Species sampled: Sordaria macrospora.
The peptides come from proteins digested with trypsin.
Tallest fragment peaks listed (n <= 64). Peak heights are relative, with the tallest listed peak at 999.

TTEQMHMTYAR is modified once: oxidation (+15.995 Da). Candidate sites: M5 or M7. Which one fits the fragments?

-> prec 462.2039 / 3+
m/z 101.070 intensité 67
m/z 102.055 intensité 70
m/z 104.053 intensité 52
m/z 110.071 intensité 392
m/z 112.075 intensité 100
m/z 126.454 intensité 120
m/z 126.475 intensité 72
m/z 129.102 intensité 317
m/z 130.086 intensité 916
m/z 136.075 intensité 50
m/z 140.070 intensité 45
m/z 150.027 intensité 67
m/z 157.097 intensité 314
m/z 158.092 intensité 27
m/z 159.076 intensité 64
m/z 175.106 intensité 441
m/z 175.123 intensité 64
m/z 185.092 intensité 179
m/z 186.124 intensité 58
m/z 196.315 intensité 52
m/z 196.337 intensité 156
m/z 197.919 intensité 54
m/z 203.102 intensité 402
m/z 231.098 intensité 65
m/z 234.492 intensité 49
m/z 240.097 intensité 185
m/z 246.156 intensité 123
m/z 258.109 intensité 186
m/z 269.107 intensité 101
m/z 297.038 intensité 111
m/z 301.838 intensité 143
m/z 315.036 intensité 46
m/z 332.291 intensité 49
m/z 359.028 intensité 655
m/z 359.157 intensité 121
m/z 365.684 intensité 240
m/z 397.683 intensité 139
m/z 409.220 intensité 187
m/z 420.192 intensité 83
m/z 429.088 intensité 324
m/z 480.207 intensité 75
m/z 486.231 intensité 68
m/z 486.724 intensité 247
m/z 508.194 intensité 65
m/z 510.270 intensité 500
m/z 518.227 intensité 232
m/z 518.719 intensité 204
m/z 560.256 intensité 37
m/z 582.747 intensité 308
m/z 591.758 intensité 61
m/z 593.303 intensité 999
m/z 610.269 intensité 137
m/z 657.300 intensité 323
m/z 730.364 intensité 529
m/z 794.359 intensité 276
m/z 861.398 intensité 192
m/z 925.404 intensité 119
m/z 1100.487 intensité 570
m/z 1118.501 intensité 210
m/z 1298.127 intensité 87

For y6^2 at 397.683, y5 at 657.300 and y6 at 794.359, M7 gives a match and placement on M5 gives none. The modification lies on M7, hence TTEQMHM(ox)TYAR.

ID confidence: 99%
Fragment matches: 246.156 is y2 | 409.220 is y3 | 510.270 is y4 | 657.300 is y5 | 794.359 is y6 | 397.683 is y6^2 | 925.404 is y7 | 591.758 is y9^2 | 203.102 is b2 | 158.092 is y1-NH3 | 593.303 is y5-CH4SO | 730.364 is y6-CH4SO | 365.684 is y6-CH4SO^2 | 861.398 is y7-CH4SO | 518.227 is y8-H2O^2 | 518.719 is y8-NH3^2 | 1118.501 is y9-CH4SO | 582.747 is y9-H2O^2 | 185.092 is b2-H2O | 175.106 is a2 | 359.157 is int(TEQ) | 101.070 is imm. Q | 102.055 is imm. E | 104.053 is imm. M | 110.071 is imm. H | 136.075 is imm. Y